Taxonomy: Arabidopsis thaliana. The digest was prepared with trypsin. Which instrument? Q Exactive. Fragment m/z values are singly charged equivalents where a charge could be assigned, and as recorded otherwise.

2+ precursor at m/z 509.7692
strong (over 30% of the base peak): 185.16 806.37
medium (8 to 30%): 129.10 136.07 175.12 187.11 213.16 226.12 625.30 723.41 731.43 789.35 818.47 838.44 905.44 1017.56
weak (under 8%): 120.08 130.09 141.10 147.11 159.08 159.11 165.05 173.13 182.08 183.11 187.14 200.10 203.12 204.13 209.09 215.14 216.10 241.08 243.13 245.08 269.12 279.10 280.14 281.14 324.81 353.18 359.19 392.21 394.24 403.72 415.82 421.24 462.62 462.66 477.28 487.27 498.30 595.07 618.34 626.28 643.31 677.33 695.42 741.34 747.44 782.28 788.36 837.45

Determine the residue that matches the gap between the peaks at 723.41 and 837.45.
Subtraction gives 114.04, which matches the residue mass of asparagine (N) (114.04).

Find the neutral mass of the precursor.
1017.524 Da, the result of (m/z minus 1.00728) times 2.

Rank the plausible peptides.
LVERPQNY (prob. 0.99)

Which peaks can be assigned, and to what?
136.07 (Y immonium), 182.08 (y1), 185.16 (a2), 213.16 (b2), 226.12 (internal PQ), 279.10 (y2-NH3), 498.30 (b4), 677.33 (y5), 695.42 (a6), 723.41 (b6), 788.36 (y6-H2O), 789.35 (y6-NH3), 806.37 (y6), 837.45 (b7), 905.44 (y7)

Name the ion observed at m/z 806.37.
At m/z 806.37: y6, corresponding to the last 6 residues (ERPQNY), charge 1+.

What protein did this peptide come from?
Coatomer subunit beta-1 (At4g31480, Q9SV21), residues 769 to 776; the same sequence is also encoded elsewhere (other genes: 2).